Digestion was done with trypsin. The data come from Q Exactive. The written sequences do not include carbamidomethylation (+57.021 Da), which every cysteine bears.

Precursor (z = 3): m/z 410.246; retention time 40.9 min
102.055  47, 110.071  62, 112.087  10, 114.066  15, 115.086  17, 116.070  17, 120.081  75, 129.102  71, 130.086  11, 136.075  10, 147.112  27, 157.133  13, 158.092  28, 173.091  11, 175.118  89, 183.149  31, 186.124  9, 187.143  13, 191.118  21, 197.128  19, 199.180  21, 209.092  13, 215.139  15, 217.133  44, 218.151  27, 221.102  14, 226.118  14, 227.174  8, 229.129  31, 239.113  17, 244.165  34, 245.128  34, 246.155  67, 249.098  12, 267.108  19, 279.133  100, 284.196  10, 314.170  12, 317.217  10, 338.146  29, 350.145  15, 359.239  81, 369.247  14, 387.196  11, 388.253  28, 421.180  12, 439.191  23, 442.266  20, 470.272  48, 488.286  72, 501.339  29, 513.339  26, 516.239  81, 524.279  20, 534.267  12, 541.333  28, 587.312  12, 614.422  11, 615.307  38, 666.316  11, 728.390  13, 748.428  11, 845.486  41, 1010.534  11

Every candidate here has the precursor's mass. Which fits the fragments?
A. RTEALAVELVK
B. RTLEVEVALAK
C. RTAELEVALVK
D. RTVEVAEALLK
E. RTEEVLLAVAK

Selected: E, RTEEVLLAVAK. Matched b and y ion counts: 2 for A, 5 for B, 1 for C, 2 for D and 10 for E.

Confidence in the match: secure
Fragment ions:
  102.055 imm(E)
  112.087 imm(R-NH3)
  129.102 y1-H2O+
  130.086 y1-NH3+
  147.112 y1+
  218.151 y2+
  317.217 y3+
  387.196 b3+
  388.253 y4+
  501.339 y5+
  516.239 b4+
  587.312 a5+
  614.422 y6+
  615.307 b5+
  728.390 b6+
Probable second peptide in the scan: AEHTINKPFIELAR [z=4] - y1+ 175.118, y2+ 246.155, b3+ 338.146, y3+ 359.239, b4+ 439.191, b6+ 666.316, y6+ 748.428, y7+ 845.486